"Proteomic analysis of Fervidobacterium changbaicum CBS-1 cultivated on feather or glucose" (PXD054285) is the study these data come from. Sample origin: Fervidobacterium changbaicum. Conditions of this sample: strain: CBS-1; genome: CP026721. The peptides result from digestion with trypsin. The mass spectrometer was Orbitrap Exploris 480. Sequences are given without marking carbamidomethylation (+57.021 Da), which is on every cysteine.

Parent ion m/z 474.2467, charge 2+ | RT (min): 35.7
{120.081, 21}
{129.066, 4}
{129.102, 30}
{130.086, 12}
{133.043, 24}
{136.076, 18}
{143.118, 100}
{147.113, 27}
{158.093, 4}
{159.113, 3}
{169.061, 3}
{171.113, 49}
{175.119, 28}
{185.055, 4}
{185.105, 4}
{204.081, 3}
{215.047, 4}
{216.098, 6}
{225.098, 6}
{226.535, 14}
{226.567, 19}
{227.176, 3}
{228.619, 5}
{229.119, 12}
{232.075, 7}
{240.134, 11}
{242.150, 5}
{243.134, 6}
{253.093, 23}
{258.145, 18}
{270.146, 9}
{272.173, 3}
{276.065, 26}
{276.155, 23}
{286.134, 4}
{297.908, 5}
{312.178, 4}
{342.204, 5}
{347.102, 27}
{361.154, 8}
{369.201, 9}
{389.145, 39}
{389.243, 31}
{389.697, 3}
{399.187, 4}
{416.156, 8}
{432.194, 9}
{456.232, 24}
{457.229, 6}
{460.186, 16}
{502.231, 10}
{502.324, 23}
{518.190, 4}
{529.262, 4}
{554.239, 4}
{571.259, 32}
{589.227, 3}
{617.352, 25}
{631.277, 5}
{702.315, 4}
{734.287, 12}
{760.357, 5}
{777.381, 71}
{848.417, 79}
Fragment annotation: 147.11 -> y1+; 276.16 -> y2+; 389.24 -> y3+; 502.32 -> y4+; 617.35 -> y5+; 777.38 -> y6+; 848.42 -> y7+; 171.11 -> b2+; 129.10 -> y1-H2O+; 130.09 -> y1-NH3+; 258.15 -> y2-H2O+; 760.36 -> y6-NH3+; 143.12 -> a2+; 204.08 -> AC-CO internal; 227.18 -> IL internal; 229.12 -> DI internal; 232.08 -> AC internal; 243.13 -> LE internal; 276.07 -> CD internal; 342.20 -> DIL internal; 347.10 -> ACD internal; 460.19 -> ACDI internal; 502.23 -> CDIL internal; 133.04 -> imm. C(cam)
Match: VACDILEK (confident, 99%)
Modified residues: only the fixed ones
Mass error: -0.5 ppm
Share of listed intensity explained: 62%
Bonds covered: 7 of 7
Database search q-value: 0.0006
Protein: NADH-quinone oxidoreductase subunit NuoF (CBS1_03025, A0ABX5QR58)
Measured neutral mass: 946.479 Da